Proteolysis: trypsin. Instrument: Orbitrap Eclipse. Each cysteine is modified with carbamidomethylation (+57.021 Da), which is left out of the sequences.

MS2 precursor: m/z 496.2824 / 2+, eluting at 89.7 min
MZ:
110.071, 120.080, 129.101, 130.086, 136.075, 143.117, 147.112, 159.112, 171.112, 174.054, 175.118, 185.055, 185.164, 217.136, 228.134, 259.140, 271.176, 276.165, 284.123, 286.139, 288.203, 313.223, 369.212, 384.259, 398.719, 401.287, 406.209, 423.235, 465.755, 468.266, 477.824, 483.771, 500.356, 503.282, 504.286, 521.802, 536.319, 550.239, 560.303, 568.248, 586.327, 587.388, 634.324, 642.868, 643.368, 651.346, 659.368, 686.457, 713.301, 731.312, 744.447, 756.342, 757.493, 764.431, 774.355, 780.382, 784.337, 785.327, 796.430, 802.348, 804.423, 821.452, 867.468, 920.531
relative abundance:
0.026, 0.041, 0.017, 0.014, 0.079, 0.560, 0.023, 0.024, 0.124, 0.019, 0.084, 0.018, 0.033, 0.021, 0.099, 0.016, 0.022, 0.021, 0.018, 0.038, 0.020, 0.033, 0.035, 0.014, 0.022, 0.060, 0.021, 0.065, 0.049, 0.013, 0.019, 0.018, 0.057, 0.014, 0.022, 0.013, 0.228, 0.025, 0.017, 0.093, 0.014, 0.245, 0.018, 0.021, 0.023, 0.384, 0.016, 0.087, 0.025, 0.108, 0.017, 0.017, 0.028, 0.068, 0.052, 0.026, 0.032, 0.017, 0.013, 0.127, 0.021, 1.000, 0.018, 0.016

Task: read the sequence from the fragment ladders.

The neutral mass calculated from the precursor m/z 496.2824 and charge 2+ is 990.550 Da.

y ions: C-terminus first, starting mass water plus a proton (19.018):
y1 175.118: +156.100 = R
y2 276.165: +101.047 = T
y3 423.235: +147.070 = F
y4 536.319: +113.084 = L/I
y5 651.346: +115.027 = D
y6 764.431: +113.085 = L/I
y7 821.452: +57.021 = G
y8 920.531: +99.079 = V
Remainder from the last y ion to MH+: 71.03 = A

The b ions, taken from the N-terminus, build up from a proton (1.007):
b2 171.112: +170.105 = a mass that would fit A + V, or G + L/I
b3 228.134: +57.022 = G

AVGIDLFTR matches; calculated mass 990.550 Da. The steps do not tell L from I, so the letters chosen there are not shown by the ladders.

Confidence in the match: confident
Annotated peaks:
m/z 120.080: imm F
m/z 143.117: a2
m/z 171.112: b2
m/z 175.118: y1
m/z 228.134: b3
m/z 259.140: y2-NH3
m/z 276.165: y2
m/z 286.139: int GID
m/z 406.209: y3-NH3
m/z 423.235: y3
m/z 536.319: y4
m/z 634.324: y5-NH3
m/z 651.346: y5
m/z 764.431: y6
m/z 804.423: y7-NH3
m/z 821.452: y7
m/z 920.531: y8